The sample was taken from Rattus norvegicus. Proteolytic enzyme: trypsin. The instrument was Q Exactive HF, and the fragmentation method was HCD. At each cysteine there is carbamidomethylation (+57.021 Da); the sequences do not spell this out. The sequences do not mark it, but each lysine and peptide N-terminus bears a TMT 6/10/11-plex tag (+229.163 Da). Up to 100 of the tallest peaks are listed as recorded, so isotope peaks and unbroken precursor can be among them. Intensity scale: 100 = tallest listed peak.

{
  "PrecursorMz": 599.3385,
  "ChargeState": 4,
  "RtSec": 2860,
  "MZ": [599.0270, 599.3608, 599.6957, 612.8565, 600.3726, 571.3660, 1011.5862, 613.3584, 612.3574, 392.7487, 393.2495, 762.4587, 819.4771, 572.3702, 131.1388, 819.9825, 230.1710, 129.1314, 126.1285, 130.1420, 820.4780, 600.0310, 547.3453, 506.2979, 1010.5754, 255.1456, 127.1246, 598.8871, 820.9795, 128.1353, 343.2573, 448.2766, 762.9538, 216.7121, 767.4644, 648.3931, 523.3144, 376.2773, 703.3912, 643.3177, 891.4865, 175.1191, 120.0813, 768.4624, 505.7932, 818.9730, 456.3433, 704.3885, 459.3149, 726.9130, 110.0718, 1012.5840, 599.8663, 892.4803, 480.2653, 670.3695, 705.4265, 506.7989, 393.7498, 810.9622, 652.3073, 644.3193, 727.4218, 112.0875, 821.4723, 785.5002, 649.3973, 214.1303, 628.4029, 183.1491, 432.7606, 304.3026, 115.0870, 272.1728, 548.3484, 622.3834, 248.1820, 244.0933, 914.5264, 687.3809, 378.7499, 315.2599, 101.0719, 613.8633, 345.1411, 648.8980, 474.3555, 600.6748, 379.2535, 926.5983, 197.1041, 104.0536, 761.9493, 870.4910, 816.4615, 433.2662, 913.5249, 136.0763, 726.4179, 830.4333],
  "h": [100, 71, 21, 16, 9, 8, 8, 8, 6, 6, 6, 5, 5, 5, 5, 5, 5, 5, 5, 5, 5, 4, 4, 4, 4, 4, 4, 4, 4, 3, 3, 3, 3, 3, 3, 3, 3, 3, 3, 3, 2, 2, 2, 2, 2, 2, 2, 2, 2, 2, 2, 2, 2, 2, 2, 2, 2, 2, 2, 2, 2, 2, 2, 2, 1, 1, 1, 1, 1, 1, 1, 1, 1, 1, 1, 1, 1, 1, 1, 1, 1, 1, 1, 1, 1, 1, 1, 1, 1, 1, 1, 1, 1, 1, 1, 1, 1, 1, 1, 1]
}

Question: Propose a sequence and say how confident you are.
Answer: AFVTQDIQLYHNLVM[Oxidation]K - 0.99

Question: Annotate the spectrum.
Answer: 131.1388 -> tag reporter | 230.1710 -> whole tag | 129.1314 -> tag reporter | 126.1285 -> tag reporter | 130.1420 -> tag reporter | 547.3453 -> b3 | 127.1246 -> tag reporter | 128.1353 -> tag reporter | 448.2766 -> b2 | 648.3931 -> b4 | 523.3144 -> y2 | 376.2773 -> y1 | 891.4865 -> b6 | 120.0813 -> immonium F | 459.3149 -> y2-CH4SO | 110.0718 -> immonium H | 649.3973 -> b4 iso1 | 548.3484 -> b3 iso1 | 622.3834 -> y3 | 687.3809 -> y9-NH3++ | 101.0719 -> immonium Q | 104.0536 -> immonium M | 136.0763 -> immonium Y | 830.4333 -> b12++

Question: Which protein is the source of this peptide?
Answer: Selenoprotein M (Selenom, A0A0G2JZZ4), residues 57 to 72 (other genes whose proteins hold it: 1).

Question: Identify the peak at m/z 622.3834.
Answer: For m/z 622.3834, the assignment is y3: the last 3 residues (VMK), charge 1+.

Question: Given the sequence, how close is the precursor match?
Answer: That is an error of +2.8 ppm, since the calculated m/z is 599.3368.